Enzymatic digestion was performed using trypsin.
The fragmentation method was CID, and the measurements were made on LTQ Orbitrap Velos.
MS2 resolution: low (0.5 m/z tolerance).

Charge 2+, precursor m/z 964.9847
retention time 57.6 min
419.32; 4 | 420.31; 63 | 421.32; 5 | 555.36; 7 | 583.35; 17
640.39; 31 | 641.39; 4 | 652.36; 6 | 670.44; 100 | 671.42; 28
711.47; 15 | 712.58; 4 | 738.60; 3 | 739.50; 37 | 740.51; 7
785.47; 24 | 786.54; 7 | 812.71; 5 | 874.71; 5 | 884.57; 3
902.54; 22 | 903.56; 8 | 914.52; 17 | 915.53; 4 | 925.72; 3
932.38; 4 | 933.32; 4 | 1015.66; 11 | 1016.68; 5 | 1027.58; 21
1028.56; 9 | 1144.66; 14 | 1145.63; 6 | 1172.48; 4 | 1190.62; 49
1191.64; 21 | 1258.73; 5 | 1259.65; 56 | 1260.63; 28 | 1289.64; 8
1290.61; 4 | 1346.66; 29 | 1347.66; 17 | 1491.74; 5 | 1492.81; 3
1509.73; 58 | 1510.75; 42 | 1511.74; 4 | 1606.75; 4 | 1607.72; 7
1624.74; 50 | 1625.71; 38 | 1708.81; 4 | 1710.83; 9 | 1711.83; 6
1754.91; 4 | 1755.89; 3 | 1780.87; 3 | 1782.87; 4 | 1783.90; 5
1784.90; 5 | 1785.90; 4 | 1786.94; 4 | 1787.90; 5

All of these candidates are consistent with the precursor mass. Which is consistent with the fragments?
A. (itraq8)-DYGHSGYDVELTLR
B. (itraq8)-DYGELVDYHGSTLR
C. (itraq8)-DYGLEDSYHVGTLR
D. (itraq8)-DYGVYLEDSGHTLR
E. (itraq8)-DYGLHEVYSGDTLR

(itraq8)-DYGVYLEDSGHTLR, candidate D. b and y ions matched to peaks: 7 for A, 9 for B, 8 for C, 17 for D and 8 for E.

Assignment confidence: confident
Assigned peaks:
670.44 y6
420.31 b1
1509.73 y13
1259.65 b8
1190.62 y10
1510.75 y13+i
739.50 b4
640.39 b3
1346.66 b9 or y12
671.42 y6+i
1260.63 b8+i
785.47 y7
902.54 b5
1027.58 y9
1191.64 y10+i
914.52 y8
583.35 y5 or b2
711.47 a4
1144.66 b7
1015.66 b6
1028.56 y9+i
903.56 b5+i
1289.64 y11
555.36 a2
786.54 y7+i
740.51 b4+i
1145.63 b7+i
652.36 y6-H2O
421.32 b1+i
1491.74 y13-H2O
1016.68 b6+i
641.39 b3+i
1754.91 b13
1290.61 y11+i
915.53 y8+i
884.57 b5-H2O
1755.89 b13+i